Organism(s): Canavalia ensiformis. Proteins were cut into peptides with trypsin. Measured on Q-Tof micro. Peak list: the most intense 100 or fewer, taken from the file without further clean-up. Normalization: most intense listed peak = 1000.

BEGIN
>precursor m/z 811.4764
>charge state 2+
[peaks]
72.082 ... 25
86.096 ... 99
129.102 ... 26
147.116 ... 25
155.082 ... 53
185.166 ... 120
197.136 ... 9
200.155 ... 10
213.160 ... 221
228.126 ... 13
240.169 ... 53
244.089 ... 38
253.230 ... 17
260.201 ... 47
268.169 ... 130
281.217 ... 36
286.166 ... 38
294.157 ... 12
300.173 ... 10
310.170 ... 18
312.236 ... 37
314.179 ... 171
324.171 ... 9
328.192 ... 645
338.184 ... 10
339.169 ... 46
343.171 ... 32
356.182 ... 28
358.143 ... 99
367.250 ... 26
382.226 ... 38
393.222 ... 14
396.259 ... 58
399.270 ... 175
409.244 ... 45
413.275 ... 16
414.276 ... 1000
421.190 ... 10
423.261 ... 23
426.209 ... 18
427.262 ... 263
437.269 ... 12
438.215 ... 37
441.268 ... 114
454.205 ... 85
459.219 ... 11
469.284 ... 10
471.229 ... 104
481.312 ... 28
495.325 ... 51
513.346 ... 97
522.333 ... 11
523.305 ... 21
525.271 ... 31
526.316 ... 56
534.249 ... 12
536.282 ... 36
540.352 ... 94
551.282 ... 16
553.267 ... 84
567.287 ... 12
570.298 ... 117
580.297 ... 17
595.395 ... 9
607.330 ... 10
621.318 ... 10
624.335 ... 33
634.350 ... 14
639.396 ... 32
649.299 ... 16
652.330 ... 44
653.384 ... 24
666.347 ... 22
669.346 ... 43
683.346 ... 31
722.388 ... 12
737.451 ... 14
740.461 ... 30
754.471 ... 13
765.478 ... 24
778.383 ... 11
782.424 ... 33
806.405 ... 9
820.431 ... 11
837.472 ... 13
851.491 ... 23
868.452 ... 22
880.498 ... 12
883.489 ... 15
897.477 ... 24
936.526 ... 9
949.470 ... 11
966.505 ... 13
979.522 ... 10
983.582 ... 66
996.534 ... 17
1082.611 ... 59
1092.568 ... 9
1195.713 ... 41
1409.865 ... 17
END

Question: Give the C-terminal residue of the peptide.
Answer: Lysine, K.

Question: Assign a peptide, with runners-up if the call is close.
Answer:
* IVDVLVDQNIVPGIK	almost certain

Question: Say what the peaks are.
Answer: immonium V = 72.082 | immonium L/I = 86.096 | y1-H2O = 129.102 | y1 = 147.116 | int. PG = 155.082 | a2 = 185.166 | b2 = 213.160 | y2 = 260.201 | int. PGI = 268.169 | b3-H2O = 310.170 | b3 = 328.192 | b4-H2O = 409.244 | y4 = 414.276 | b4 = 427.262 | y5 = 513.346 | b5-H2O = 522.333 | b5 = 540.352 | b6 = 639.396 | y7 = 740.461 | y8-NH3 = 851.491 | b9-NH3 = 979.522 | b9 = 996.534 | y10 = 1082.611 | y11 = 1195.713

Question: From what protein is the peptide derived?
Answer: Fructose-bisphosphate aldolase (VNO77_11648, A0AAN9QYG7, Canavalia gladiata), residues 132 to 146.

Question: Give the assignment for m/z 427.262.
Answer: m/z 427.262 is due to b4, that is, the first 4 residues (IVDV), charge 1+.

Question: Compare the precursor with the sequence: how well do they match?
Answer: Calculation gives m/z 811.4798, hence an error of -4.2 ppm.